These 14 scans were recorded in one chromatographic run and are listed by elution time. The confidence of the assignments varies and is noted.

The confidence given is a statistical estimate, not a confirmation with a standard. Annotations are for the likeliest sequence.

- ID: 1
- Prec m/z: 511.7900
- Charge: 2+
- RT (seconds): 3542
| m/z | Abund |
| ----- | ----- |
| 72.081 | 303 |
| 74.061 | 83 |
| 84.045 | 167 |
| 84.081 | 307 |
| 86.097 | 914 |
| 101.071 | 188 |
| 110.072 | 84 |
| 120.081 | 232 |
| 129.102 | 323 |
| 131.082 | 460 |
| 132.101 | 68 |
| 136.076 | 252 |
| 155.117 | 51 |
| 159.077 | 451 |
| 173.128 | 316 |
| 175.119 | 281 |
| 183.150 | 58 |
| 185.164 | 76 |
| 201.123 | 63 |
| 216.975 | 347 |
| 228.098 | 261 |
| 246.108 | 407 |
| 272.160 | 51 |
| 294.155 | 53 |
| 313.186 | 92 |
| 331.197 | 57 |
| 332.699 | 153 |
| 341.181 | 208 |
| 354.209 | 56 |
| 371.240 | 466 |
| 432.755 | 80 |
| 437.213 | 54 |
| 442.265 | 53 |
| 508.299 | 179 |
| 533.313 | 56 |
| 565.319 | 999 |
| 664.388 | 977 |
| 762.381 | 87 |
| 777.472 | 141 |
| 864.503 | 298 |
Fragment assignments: [(72.081, "immonium V"), (86.097, "immonium L/I"), (110.072, "immonium H"), (131.082, "a2"), (159.077, "b2"), (173.128, "internal SI-CO"), (175.119, "y1"), (201.123, "internal SI"), (228.098, "b3-H2O"), (246.108, "b3"), (272.160, "internal ASI"), (294.155, "internal VGH"), (332.699, "y6(2+)"), (341.181, "b4-H2O"), (354.209, "y3-NH3"), (371.240, "y3"), (432.755, "y8(2+)"), (508.299, "y4"), (565.319, "y5"), (664.388, "y6"), (777.472, "y7"), (864.503, "y8")]
Proposed sequence: SASIVGHPVR 99%
Calculated mass: 1021.5669 Da
Explained intensity: 74%
Termini: one end was not made by the enzyme

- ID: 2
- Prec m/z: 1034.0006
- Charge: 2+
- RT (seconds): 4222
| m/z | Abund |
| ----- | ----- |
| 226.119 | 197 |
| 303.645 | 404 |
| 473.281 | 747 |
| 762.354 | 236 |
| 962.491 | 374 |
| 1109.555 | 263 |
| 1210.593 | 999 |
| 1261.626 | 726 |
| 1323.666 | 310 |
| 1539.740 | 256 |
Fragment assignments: [(226.119, "internal PQ"), (473.281, "y4"), (762.354, "y7"), (962.491, "y9"), (1109.555, "y10"), (1210.593, "y11"), (1323.666, "y12"), (1539.740, "y14")]
Proposed sequence: GSSPQASEITFTVSSN[Deamidated]GQLR 90%
Calculated mass: 2065.9916 Da
Explained intensity: 75%

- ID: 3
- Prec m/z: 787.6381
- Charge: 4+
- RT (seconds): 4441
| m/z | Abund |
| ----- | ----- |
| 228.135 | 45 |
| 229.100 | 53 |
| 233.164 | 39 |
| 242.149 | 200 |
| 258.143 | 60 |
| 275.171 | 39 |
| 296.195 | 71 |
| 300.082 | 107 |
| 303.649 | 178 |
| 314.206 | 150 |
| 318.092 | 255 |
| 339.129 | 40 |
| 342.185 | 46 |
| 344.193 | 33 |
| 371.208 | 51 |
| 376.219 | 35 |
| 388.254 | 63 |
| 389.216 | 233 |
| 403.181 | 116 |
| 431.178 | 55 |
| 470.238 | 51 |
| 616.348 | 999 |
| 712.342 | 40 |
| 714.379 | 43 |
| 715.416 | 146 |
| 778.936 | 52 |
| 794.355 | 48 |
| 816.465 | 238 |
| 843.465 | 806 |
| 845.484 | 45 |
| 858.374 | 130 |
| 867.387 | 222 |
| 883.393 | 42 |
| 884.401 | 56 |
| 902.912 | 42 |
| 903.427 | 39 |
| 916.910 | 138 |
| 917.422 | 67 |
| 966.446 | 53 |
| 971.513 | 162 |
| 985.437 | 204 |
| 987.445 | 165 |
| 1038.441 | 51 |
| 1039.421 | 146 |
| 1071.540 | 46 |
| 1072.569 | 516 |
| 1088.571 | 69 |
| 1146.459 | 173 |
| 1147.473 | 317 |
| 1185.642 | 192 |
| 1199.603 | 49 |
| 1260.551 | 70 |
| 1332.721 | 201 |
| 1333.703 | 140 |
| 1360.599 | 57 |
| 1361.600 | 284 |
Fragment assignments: [(242.149, "internal IAG"), (258.143, "y2-NH3"), (275.171, "y2"), (300.082, "b3-H2O"), (318.092, "b3"), (342.185, "internal PML"), (388.254, "y3"), (403.181, "a4"), (431.178, "b4"), (616.348, "y5"), (715.416, "y6"), (794.355, "b15-H2O(2+)"), (816.465, "y7"), (858.374, "b16-H2O(2+)"), (867.387, "b16(2+)"), (916.910, "b17(2+)"), (966.446, "b18(2+)"), (1039.421, "b9"), (1071.540, "y10-NH3"), (1088.571, "y10"), (1199.603, "y11-NH3")]
Proposed sequence: DSDIKSYN[Deamidated]DIAGHSTQVVQGNTTVPMLQK 65% / DSDIKSYNDIAGHSTQ[Deamidated]VVQGNTTVPMLQK 15%
The site of the modification is ambiguous.

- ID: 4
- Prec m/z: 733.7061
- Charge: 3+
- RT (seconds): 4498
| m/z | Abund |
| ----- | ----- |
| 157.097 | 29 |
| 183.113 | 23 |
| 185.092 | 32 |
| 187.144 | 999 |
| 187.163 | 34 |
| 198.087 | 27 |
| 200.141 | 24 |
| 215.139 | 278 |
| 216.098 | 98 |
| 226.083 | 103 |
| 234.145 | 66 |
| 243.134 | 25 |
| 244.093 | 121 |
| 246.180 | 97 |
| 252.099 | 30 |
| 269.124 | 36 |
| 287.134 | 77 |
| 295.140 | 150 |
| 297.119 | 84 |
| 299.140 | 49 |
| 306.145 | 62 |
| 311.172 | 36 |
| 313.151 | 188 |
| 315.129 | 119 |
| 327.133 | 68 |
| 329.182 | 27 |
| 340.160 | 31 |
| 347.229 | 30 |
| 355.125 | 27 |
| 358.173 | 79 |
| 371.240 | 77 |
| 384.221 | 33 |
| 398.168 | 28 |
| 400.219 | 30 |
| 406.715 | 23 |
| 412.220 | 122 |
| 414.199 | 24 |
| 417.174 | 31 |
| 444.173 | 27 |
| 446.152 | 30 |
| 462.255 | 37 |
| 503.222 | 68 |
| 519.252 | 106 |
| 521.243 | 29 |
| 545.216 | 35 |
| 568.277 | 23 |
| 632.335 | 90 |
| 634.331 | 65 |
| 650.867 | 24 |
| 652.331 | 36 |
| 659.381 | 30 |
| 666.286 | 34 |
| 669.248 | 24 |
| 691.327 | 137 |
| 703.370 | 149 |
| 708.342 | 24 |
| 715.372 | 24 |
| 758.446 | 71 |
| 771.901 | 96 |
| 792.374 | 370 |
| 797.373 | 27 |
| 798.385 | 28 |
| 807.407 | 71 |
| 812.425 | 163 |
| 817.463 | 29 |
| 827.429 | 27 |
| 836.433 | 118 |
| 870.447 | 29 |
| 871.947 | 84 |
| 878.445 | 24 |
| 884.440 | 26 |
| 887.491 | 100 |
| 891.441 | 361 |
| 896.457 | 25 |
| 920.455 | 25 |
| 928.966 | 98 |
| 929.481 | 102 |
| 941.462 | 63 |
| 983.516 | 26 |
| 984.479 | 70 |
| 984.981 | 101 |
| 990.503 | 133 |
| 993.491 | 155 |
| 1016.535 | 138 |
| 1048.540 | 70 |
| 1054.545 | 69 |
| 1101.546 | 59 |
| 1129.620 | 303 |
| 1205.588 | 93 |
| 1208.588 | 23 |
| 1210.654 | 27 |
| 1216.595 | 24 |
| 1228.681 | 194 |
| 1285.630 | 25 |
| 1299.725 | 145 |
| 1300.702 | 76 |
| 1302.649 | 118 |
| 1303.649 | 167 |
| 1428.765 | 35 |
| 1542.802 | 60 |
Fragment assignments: [(183.113, "b2-H2O"), (234.145, "y2"), (269.124, "internal SQA-H2O"), (287.134, "internal SQA"), (295.140, "internal PSQ-H2O"), (306.145, "internal AAY"), (311.172, "b3-H2O"), (313.151, "internal PSQ"), (329.182, "b3"), (347.229, "y3"), (358.173, "internal SQAA"), (398.168, "internal AYY"), (400.219, "b4"), (412.220, "internal VPSQ"), (446.152, "internal TNDD"), (462.255, "y4"), (691.327, "y6"), (792.374, "y7"), (797.373, "b7"), (878.445, "b8-H2O"), (891.441, "y8"), (896.457, "b8"), (990.503, "y9"), (993.491, "b9"), (1101.546, "y10-NH3"), (1205.588, "y11"), (1208.588, "b11"), (1285.630, "y12-NH3"), (1302.649, "y12"), (1303.649, "y12+i")]
Proposed sequence: ISQAAYYVPSQVVTNDDLSK isolated at M+1 99%
Calculated mass: 2197.0903 Da
Explained intensity: 32%

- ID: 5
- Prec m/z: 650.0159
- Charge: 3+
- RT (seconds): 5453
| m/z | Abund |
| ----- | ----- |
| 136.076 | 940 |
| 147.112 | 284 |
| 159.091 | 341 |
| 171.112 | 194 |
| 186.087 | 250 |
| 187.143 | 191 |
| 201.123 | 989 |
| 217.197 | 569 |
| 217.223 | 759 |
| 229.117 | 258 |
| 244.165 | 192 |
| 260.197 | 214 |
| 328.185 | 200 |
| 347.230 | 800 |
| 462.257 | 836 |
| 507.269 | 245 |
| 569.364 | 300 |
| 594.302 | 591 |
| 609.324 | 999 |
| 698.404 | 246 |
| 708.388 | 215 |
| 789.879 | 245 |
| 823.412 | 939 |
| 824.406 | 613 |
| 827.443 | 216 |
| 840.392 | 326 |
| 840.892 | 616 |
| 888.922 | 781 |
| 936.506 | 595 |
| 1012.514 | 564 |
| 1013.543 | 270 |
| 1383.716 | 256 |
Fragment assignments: [(147.112, "y1"), (186.087, "internal GQ"), (201.123, "internal SL"), (229.117, "internal LD"), (260.197, "y2"), (328.185, "internal DLV"), (347.230, "y3"), (462.257, "y4"), (569.364, "b5"), (609.324, "y5"), (698.404, "b6"), (708.388, "y6"), (823.412, "y7"), (827.443, "b7"), (936.506, "y8"), (1012.514, "b9")]
Proposed sequence: KLDLVEEGQLDVFN[Deamidated]SLK 99%
Calculated mass: 1947.0201 Da
Explained intensity: 53%

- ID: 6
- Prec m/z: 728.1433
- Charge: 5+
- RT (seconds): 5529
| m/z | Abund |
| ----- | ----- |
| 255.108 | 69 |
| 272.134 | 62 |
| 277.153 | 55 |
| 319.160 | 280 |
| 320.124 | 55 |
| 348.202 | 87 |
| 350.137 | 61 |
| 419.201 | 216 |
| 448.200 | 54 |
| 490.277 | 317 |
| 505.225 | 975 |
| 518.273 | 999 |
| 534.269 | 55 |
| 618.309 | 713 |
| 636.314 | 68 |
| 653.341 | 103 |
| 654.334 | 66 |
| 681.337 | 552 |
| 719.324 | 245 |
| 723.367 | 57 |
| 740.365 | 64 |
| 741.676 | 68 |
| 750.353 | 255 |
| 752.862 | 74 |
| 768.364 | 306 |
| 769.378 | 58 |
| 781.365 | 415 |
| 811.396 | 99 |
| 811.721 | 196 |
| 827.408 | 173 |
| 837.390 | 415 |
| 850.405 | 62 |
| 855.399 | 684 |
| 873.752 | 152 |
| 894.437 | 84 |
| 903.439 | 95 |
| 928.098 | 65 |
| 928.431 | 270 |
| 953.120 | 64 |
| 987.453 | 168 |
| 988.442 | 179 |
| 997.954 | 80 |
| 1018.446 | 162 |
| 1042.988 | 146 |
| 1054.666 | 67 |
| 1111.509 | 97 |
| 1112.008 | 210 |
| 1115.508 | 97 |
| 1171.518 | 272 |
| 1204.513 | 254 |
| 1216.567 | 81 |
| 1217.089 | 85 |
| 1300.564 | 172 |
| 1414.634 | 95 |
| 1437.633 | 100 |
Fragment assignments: [(255.108, "b2-NH3"), (272.134, "b2"), (277.153, "internal YL"), (319.160, "y3"), (348.202, "internal PLH"), (419.201, "b3"), (448.200, "y4"), (490.277, "a4"), (505.225, "y5"), (518.273, "b4"), (618.309, "y6"), (653.341, "a5"), (681.337, "b5"), (719.324, "y12(2+)"), (740.365, "a6"), (750.353, "b6-H2O"), (768.364, "b6"), (781.365, "y7"), (811.396, "y20(3+)"), (837.390, "b7-H2O"), (855.399, "b7"), (903.439, "b22(3+)"), (928.431, "y8"), (1018.446, "b8"), (1042.988, "y17(2+)"), (1111.509, "y18(2+)"), (1112.008, "y18(2+)+i"), (1204.513, "b10"), (1216.567, "y20(2+)"), (1300.564, "y11"), (1437.633, "y12")]
Proposed sequence: DRFVYSSYADPLHYENIKHEGWFYLGEDGK isolated at M+1 95%
Calculated mass: 3634.6793 Da
Explained intensity: 78%

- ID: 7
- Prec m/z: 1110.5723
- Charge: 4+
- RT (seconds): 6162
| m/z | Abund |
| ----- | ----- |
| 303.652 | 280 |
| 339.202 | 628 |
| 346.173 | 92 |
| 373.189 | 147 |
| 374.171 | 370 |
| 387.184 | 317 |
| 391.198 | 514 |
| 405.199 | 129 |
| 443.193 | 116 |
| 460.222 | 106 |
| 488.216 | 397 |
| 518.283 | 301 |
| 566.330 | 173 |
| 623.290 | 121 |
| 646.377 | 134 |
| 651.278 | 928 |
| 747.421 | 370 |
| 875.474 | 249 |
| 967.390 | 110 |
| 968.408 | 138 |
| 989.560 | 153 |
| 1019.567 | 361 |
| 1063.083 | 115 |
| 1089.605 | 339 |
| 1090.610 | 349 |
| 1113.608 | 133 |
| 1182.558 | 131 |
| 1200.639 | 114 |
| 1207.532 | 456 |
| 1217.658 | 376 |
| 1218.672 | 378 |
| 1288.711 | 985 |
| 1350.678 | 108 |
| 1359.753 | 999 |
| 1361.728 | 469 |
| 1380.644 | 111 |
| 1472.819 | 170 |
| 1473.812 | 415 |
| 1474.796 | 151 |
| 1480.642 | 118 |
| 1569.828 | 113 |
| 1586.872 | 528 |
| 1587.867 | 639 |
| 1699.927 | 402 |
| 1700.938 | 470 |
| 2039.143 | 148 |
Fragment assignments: [(339.202, "internal PLQ"), (373.189, "b3-H2O"), (374.171, "b3-NH3"), (387.184, "y3-H2O"), (391.198, "b3"), (405.199, "y3"), (488.216, "b4-NH3"), (518.283, "y4"), (566.330, "internal PLQLN"), (646.377, "y5"), (651.278, "b5-NH3"), (747.421, "y6"), (875.474, "y7"), (967.390, "b8-NH3"), (1019.567, "y18(2+)"), (1063.083, "y19(2+)"), (1089.605, "y9"), (1090.610, "y9+i"), (1113.608, "y20(2+)"), (1200.639, "y10-NH3"), (1207.532, "b10-H2O"), (1217.658, "y10"), (1288.711, "y11"), (1359.753, "y12"), (1472.819, "y13"), (1473.812, "y13+i"), (1569.828, "y14-NH3"), (1586.872, "y14"), (1587.867, "y14+i"), (1699.927, "y15"), (1700.938, "y15+i")]
Proposed sequence: QYVNYMNAQLGIHQTYNTATSPLQLNLAAQTIQTKIEEK isolated at M+3 75% / QYVNYMNAQLGIHQTYN[Deamidated]TATSPLQLNLAAQTIQTKIEEK isolated at M+2 5%
A deamidated peptide is hard to tell from a heavier isotope of the unmodified one.

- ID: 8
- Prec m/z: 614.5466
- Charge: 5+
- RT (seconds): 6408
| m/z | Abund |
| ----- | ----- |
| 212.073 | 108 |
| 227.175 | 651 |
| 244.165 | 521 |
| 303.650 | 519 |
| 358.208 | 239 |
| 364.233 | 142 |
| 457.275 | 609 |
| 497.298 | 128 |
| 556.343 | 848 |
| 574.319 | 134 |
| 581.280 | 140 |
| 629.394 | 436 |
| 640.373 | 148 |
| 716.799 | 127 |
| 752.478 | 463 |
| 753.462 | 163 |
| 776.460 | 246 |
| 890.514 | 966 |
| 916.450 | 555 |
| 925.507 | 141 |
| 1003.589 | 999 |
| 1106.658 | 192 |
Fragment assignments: [(227.175, "internal LI"), (244.165, "y2"), (358.208, "y3"), (364.233, "internal LHL"), (457.275, "y4"), (497.298, "b9(2+)"), (556.343, "y5"), (752.478, "b6"), (916.450, "y9"), (1106.658, "b10")]
Proposed sequence: FKLHLIPSGIFFPEKVSVIGN[Deamidated]GMVVNPK 90%
Calculated mass: 3067.6933 Da
Explained intensity: 51%

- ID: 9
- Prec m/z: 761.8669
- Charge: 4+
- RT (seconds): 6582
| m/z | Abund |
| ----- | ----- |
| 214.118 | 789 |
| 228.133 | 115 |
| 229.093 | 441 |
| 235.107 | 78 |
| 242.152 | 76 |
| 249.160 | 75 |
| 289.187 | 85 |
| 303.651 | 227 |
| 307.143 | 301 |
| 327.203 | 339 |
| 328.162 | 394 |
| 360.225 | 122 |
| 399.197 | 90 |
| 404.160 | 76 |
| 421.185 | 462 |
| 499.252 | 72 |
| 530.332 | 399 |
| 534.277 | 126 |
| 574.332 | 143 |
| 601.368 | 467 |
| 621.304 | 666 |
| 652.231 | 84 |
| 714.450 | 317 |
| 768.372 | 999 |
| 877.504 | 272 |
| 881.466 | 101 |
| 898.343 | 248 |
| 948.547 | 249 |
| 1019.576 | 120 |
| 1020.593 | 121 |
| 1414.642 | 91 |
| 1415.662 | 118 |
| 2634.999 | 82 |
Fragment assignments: [(214.118, "b2"), (228.133, "internal NI"), (235.107, "internal FS"), (307.143, "y2"), (327.203, "b3"), (404.160, "y3-NH3"), (421.185, "y3"), (534.277, "y4"), (621.304, "y5"), (768.372, "y6"), (881.466, "y7"), (1414.642, "y12"), (1415.662, "y24(2+)")]
Proposed sequence: VNIINGN[Deamidated]GYYNMFKPDGTYLFSINC[Carbamidomethyl]K isolated at M+1 35% / VNIIN[Deamidated]GNGYYNMFKPDGTYLFSINC[Carbamidomethyl]K isolated at M+1 35% / VNIINGNGYYNMFKPDGTYLFSINC[Carbamidomethyl]K isolated at M+2 15% / VNIINGNGYYN[Deamidated]MFKPDGTYLFSINC[Carbamidomethyl]K isolated at M+1 5%
A deamidated peptide is hard to tell from a heavier isotope of the unmodified one.

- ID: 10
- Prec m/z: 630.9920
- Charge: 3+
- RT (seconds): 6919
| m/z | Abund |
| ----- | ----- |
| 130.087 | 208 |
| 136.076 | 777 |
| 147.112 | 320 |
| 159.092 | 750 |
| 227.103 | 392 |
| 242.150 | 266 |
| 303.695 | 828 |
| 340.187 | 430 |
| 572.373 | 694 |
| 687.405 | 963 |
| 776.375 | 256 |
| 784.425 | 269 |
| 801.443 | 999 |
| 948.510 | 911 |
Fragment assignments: [(130.087, "y1-NH3"), (147.112, "y1"), (227.103, "internal PE"), (242.150, "internal IQ"), (340.187, "internal PEL"), (572.373, "y6"), (687.405, "y7"), (801.443, "y8"), (948.510, "y9")]
Proposed sequence: GSSPELIQMFNN[Deamidated]GLAALK 90%
Calculated mass: 1889.9557 Da
Explained intensity: 64%

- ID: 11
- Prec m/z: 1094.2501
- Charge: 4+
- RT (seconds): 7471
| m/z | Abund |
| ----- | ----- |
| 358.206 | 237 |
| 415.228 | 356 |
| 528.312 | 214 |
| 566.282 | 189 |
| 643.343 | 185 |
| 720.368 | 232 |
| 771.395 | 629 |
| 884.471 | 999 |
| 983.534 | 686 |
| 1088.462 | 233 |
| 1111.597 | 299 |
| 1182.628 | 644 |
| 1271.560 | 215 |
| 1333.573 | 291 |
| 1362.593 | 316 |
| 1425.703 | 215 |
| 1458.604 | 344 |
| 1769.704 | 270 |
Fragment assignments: [(358.206, "y3"), (415.228, "y4"), (528.312, "y5"), (643.343, "y6"), (720.368, "b6"), (771.395, "y7"), (884.471, "y8"), (983.534, "y9"), (1111.597, "y10"), (1182.628, "y11"), (1425.703, "y13"), (1458.604, "b12")]
Proposed sequence: RLPHTDYEEAMDYFKEYFEEAGPENEAQVIQDLGNPK isolated at M+1 55% / RLPHTDYEEAMDYFKEYFEEAGPEN[Deamidated]EAQVIQDLGNPK 30%
A deamidated peptide is hard to tell from a heavier isotope of the unmodified one.

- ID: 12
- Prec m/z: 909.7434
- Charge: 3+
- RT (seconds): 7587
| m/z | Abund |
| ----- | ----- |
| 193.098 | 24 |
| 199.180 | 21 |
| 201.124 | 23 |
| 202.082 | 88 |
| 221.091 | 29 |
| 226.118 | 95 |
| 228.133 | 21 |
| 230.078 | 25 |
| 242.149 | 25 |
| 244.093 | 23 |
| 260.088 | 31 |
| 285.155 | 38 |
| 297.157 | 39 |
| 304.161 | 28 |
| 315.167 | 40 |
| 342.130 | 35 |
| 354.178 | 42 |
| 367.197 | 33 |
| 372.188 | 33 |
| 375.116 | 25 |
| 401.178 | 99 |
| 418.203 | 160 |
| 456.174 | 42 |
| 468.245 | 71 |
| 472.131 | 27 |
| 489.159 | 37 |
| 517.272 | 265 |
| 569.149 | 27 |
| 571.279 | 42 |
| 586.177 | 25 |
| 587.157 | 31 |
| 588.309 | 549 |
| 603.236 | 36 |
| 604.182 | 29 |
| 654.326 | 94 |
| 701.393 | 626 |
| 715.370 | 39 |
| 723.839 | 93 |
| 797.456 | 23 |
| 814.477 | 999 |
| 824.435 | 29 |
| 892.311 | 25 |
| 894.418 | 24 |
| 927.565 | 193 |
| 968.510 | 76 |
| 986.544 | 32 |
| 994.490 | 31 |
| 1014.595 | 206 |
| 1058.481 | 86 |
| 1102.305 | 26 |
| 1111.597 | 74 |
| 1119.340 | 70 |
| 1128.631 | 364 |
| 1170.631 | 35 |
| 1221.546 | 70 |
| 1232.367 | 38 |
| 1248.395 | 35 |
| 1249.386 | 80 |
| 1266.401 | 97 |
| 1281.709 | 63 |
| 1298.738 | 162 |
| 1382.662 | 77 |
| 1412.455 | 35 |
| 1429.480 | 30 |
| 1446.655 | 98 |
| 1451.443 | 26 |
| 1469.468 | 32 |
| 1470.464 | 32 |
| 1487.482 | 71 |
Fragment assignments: [(193.098, "internal YG-CO"), (201.124, "internal SI"), (202.082, "internal NS"), (221.091, "internal YG"), (228.133, "internal IN"), (230.078, "internal DN"), (244.093, "internal NE"), (260.088, "b3"), (285.155, "internal GIN"), (297.157, "internal INS-H2O"), (304.161, "y2"), (315.167, "internal INS"), (372.188, "internal GINS"), (375.116, "b4"), (401.178, "y3-NH3"), (418.203, "y3"), (472.131, "b5-NH3"), (489.159, "b5"), (517.272, "y4"), (571.279, "y5-NH3"), (586.177, "b6-H2O"), (587.157, "b6-NH3"), (588.309, "y5"), (604.182, "b6"), (701.393, "y6"), (797.456, "y7-NH3"), (814.477, "y7"), (927.565, "y8"), (1014.595, "y9"), (1102.305, "b11-NH3"), (1111.597, "y10-NH3"), (1119.340, "b11"), (1128.631, "y10"), (1248.395, "b12-H2O"), (1249.386, "b12-NH3"), (1266.401, "b12"), (1281.709, "y12-NH3"), (1298.738, "y12"), (1412.455, "b13-NH3"), (1429.480, "b13"), (1469.468, "b14-NH3"), (1470.464, "b14-NH3+i")]
Proposed sequence: SGDDNN[Deamidated]GDNDNFYGINSILLAVNER 95%
Calculated mass: 2726.2056 Da
Explained intensity: 78%

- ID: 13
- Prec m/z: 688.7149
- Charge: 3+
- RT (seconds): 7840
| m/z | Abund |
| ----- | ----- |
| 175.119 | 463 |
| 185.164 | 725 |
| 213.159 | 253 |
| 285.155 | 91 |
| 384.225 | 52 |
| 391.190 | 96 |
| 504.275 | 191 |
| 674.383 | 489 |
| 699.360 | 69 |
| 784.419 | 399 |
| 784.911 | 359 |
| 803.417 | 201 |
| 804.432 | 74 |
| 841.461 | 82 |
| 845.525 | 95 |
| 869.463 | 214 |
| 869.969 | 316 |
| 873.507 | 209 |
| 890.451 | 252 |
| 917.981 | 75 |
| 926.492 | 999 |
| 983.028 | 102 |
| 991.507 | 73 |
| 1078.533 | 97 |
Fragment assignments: none made
Proposed sequence: not identified

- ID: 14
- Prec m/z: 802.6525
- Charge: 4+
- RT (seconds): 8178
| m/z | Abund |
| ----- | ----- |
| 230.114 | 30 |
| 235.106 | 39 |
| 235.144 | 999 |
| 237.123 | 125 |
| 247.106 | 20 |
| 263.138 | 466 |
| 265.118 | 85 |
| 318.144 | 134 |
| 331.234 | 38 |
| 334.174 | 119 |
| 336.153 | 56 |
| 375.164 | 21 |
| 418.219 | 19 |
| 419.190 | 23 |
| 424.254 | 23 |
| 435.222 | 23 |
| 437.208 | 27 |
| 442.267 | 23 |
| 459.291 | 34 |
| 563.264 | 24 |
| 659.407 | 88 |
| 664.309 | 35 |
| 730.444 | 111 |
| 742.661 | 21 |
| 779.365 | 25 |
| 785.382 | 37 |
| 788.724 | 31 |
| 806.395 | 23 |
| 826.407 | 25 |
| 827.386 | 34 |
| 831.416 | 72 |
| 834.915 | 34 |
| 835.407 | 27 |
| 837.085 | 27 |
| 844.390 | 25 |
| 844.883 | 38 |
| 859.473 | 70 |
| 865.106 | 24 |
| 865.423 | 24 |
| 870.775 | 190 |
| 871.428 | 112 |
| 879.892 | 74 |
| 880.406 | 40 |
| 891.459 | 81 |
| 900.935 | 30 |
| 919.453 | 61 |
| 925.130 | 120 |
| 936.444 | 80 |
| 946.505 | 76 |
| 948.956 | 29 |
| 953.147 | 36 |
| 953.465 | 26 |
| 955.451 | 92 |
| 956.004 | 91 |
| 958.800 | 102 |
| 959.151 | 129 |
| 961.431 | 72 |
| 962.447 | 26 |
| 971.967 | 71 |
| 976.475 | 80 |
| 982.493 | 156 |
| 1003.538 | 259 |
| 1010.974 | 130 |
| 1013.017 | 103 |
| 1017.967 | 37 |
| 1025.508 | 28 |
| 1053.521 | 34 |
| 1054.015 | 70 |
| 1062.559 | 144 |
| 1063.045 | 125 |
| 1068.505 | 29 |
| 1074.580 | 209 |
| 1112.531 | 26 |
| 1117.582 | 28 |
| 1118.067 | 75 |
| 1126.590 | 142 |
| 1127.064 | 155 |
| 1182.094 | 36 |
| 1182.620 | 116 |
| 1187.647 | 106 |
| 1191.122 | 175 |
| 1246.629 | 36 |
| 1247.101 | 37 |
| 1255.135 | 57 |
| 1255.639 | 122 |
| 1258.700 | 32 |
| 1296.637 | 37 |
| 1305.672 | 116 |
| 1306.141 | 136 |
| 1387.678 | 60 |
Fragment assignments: none made
Proposed sequence: none found

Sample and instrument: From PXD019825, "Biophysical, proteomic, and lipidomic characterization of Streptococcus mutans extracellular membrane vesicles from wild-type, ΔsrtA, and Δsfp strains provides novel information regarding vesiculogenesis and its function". Species sampled: Streptococcus mutans serotype C. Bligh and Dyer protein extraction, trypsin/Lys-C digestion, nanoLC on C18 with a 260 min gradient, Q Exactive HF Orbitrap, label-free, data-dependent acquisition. Experimental condition: material: cytoplasmic membrane; medium: Terleckyj defined medium; genotype: sfp deletion. Digest: trypsin. Data were collected on Q Exactive HF.